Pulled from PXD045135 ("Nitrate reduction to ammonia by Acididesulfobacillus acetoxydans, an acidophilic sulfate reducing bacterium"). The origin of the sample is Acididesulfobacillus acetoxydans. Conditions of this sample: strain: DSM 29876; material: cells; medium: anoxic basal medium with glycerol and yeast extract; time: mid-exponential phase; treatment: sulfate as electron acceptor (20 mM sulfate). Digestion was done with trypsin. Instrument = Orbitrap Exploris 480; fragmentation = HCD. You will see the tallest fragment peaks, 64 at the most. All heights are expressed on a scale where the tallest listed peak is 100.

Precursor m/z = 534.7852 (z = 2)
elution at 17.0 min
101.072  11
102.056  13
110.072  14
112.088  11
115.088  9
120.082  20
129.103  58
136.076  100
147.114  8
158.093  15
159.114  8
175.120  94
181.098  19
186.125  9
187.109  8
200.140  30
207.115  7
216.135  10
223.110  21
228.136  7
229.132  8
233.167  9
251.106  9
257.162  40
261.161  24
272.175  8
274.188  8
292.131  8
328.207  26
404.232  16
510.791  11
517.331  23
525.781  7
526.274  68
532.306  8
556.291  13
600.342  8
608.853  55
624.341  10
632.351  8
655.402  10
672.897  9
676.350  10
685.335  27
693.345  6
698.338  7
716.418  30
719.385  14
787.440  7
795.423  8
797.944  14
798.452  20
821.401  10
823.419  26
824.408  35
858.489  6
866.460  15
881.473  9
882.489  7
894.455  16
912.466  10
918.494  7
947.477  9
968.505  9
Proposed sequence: NIREYFAR (confidence 0.99)
Mods: none
Mass error: +4.3 ppm
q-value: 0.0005
Stretches of unproven order: N1-I2
Explained peaks:
101.072  11 ?
102.056  13 Imm-E
110.072  14 ?
112.088  11 Imm-R-NH3
115.088  9 ?
120.082  20 Imm-F
129.103  58 ?
136.076  100 Imm-Y
147.114  8 ?
158.093  15 y1-NH3
159.114  8 ?
175.120  94 y1
181.098  19 ?
186.125  9 ?
187.109  8 ?
200.140  30 a2
207.115  7 ?
216.135  10 ?
223.110  21 ?
228.136  7 b2
229.132  8 y2-NH3
233.167  9 ?
251.106  9 ?
257.162  40 ?
261.161  24 ?
272.175  8 ?
274.188  8 ?
292.131  8 ?
328.207  26 ?
404.232  16 ?
510.791  11 ?
517.331  23 ?
525.781  7 parent-H2O^2+
526.274  68 parent-NH3^2+
532.306  8 ?
556.291  13 y4
600.342  8 ?
608.853  55 ?
624.341  10 ?
632.351  8 ?
655.402  10 ?
672.897  9 ?
676.350  10 b5
685.335  27 y5
693.345  6 ?
698.338  7 ?
716.418  30 ?
719.385  14 ?
787.440  7 ?
795.423  8 a6
797.944  14 ?
798.452  20 ?
821.401  10 ?
823.419  26 b6
824.408  35 y6-NH3
858.489  6 ?
866.460  15 a7
881.473  9 ?
882.489  7 ?
894.455  16 b7
912.466  10 ?
918.494  7 ?
947.477  9 ?
968.505  9 ?